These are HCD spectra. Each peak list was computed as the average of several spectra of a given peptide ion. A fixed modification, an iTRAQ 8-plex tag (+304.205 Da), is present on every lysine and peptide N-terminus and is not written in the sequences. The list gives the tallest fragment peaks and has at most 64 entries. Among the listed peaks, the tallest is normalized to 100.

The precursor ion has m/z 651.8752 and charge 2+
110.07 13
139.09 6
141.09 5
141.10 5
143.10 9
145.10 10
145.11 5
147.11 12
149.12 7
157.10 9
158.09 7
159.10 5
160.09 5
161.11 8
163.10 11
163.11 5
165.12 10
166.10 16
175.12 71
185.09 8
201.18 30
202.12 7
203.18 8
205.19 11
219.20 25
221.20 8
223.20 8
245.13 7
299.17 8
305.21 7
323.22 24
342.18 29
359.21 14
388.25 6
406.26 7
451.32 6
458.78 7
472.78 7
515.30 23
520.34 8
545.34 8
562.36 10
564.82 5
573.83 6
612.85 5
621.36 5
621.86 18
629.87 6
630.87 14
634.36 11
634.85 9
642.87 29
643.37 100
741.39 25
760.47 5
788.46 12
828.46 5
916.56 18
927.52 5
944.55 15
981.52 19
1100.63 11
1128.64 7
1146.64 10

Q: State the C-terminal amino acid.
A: Arginine, written R.

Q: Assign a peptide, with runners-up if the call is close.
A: TRPEGVPSR
Confidence: confident

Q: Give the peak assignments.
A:
175.12: y1
359.21: y3
515.30: y5
741.39: y7
406.26: b1
562.36: b2
788.46: b4
944.55: b6
472.78: b6++
1128.64: b8
564.82: b8++
158.09: y1-NH3
245.13: y2-NH3
342.18: y3-NH3
545.34: b2-NH3
828.46: b5-NH3
927.52: b6-NH3
760.47: a4
916.56: a6
1100.63: a8
642.87: precursor-H2O++
643.37: precursor-NH3++
157.10: internal GV
185.09: internal PS
305.21: intact tag

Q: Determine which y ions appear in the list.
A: y1, y3, y5 and y7.

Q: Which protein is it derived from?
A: Lipid A biosynthesis lauroyltransferase (lpxL, P0ACV0), residues 297 to 305.